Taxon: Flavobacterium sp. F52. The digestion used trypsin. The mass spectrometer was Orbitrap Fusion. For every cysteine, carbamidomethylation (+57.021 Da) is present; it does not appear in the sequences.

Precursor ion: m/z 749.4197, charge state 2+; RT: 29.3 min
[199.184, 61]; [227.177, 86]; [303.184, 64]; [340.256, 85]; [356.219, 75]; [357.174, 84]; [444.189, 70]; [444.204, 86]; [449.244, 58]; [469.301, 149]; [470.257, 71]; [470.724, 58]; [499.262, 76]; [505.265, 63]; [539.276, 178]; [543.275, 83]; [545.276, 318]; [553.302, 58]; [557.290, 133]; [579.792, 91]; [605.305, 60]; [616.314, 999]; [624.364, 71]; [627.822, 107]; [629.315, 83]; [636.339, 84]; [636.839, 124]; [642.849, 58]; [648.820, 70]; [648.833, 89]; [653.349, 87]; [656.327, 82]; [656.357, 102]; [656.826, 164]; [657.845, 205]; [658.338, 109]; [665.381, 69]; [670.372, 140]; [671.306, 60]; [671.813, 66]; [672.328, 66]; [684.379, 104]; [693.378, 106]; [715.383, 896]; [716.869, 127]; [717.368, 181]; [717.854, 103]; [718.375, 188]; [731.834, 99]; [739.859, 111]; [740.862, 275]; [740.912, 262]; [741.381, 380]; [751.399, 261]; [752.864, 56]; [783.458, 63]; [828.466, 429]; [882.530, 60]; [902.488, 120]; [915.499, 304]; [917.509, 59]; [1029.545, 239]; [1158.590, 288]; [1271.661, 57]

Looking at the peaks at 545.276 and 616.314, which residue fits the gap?
The spacing comes out at 71.038. That corresponds to alanine (A), residue mass 71.037.

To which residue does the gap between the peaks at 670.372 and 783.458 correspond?
The distance between the peaks is 113.086, which fits the residue mass of leucine or isoleucine (L/I), 113.084.

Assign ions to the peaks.
545.276 y4; 616.314 y5 +A; 715.383 y6 +V; 828.466 y7 +L; 915.499 y8 +S; 1029.545 y9 +N; 1158.590 y10 +E; 579.792 y10++; 1271.661 y11 +I; 636.339 y11++; 227.177 b2 +IL; 340.256 b3 +I; 469.301 b4 +E; 670.372 b6 +NS; 783.458 b7 +L; 882.530 b8 +V; 449.244 y8-H2O++; 627.822 y11-NH3++; 684.379 y12-NH3++; 653.349 b6-NH3; 199.184 a2; 740.912 precursor-NH3++; 356.219 int LIE; 357.174 int IEN; 444.204 int IENS; 470.257 int LIEN; 636.839 y11++ isotope

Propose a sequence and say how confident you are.
ILIENSLVANQQR - high, 99%

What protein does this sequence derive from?
cAMP-binding domain of CRP or a regulatory subunit of cAMP-dependent protein kinases (SAMN02927916_4437, A0ABY0M3H8, Flavobacterium anhuiense), residues 126 to 138; number of other genes with the same peptide: 1.

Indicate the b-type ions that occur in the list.
b2, b3, b4, b6, b7 and b8.